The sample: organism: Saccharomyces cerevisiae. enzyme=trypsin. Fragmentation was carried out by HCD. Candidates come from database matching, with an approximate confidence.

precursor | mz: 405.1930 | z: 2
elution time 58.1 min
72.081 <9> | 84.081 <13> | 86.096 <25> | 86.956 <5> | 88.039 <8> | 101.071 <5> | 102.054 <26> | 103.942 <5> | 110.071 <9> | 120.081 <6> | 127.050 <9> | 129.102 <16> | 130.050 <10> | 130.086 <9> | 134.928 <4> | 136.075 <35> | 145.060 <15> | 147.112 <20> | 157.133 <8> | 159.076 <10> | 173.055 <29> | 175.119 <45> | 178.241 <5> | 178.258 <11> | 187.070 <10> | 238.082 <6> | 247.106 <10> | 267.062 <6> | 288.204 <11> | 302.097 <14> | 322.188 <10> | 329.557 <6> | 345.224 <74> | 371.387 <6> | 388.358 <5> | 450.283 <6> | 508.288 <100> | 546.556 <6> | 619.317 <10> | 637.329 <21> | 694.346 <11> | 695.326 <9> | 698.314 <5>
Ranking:
- DGEYGIR | 0.99
Modified residues: none; Precursor mass error: -0.1 ppm; Matched intensity: 67%; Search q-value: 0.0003; Precursor neutral mass: 808.371 Da
Fragment matches:
72.081 <9> <unknown> | 84.081 <13> <unknown> | 86.096 <25> <L/I immonium> | 86.956 <5> <unknown> | 88.039 <8> <a1> | 101.071 <5> <unknown> | 102.054 <26> <E immonium> | 103.942 <5> <unknown> | 110.071 <9> <unknown> | 120.081 <6> <unknown> | 127.050 <9> <unknown> | 129.102 <16> <unknown> | 130.050 <10> <unknown> | 130.086 <9> <unknown> | 134.928 <4> <unknown> | 136.075 <35> <Y immonium> | 145.060 <15> <a2> | 147.112 <20> <unknown> | 157.133 <8> <unknown> | 159.076 <10> <int(GE-CO)> | 173.055 <29> <b2> | 175.119 <45> <y1> | 178.241 <5> <unknown> | 178.258 <11> <unknown> | 187.070 <10> <int(GE)> | 238.082 <6> <unknown> | 247.106 <10> <unknown> | 267.062 <6> <unknown> | 288.204 <11> <y2> | 302.097 <14> <b3> | 322.188 <10> <unknown> | 329.557 <6> <unknown> | 345.224 <74> <y3> | 371.387 <6> <unknown> | 388.358 <5> <unknown> | 450.283 <6> <unknown> | 508.288 <100> <y4> | 546.556 <6> <unknown> | 619.317 <10> <y5-H2O> | 637.329 <21> <y5> | 694.346 <11> <y6> | 695.326 <9> <unknown> | 698.314 <5> <unknown>